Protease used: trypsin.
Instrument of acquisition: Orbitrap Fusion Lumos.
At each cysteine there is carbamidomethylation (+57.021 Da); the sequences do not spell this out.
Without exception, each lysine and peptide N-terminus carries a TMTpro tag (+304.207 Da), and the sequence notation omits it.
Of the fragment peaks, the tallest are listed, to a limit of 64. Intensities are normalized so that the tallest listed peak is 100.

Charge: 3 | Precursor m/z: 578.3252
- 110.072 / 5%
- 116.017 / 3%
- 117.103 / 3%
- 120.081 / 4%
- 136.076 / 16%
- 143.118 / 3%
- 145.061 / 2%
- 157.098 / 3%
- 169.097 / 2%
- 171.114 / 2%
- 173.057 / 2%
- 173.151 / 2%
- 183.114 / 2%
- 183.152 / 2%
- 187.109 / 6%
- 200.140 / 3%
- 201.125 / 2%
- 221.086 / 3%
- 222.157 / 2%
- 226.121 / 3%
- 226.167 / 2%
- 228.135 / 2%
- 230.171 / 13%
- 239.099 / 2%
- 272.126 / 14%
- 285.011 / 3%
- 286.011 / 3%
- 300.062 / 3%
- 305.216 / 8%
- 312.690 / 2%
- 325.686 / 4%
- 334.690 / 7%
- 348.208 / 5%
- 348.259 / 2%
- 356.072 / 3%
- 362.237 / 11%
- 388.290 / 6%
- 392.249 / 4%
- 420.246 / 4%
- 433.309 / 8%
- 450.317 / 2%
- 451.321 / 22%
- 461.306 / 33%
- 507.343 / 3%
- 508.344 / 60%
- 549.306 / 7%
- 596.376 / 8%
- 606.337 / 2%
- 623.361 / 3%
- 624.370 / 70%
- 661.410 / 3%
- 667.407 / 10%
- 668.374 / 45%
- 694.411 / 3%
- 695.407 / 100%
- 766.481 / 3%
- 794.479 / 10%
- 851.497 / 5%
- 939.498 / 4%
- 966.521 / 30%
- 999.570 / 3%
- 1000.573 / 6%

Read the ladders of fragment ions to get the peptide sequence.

Precursor (3+) at m/z 578.3252: neutral mass 1731.954 Da.

y series, C-terminal residue first, counted from water plus a proton (19.018):
y1 451.321: +432.303 = K(+304.21)
y2 508.344: +57.023 = G
y3 668.374: +160.030 = C(+57.02)
y? 939.498: +271.124 = a gap, perhaps D + R
Last y ion to whole peptide (MH+): 793.46 = an unresolved gap

b series, reading in from the N-terminus, initial value a proton (1.007):
b1 362.237: +361.230 = G with the terminal +304.21
b2 461.306: +99.069 = V
b3 624.370: +163.064 = Y
b4 695.407: +71.037 = A
b5 794.479: +99.072 = V
b6 851.497: +57.018 = G
b7 966.521: +115.024 = D

b 966.521 plus y 668.374 differs from the neutral mass plus two protons by 99.07 = V

The matched peptide reads GVYAVGDVCGK and has a calculated mass of 1731.947 Da.

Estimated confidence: 0.99
Peak identities: imm Y (136.076), AV-CO internal (143.118), GD-CO internal (145.061), VG internal (157.098), AV internal (171.114), GD internal (173.057), y1++ (226.167), AVG internal (228.135), VGD internal (272.126), cleaved tag (305.216), y3++ (334.690), b1+ (362.237), a2+ (433.309), y1+ (451.321), b2+ (461.306), y2+ (508.344), a3+ (596.376), b3+ (624.370), y3+ (668.374), b4+ (695.407), a5+ (766.481), b5+ (794.479), b6+ (851.497), y6+ (939.498), b7+ (966.521)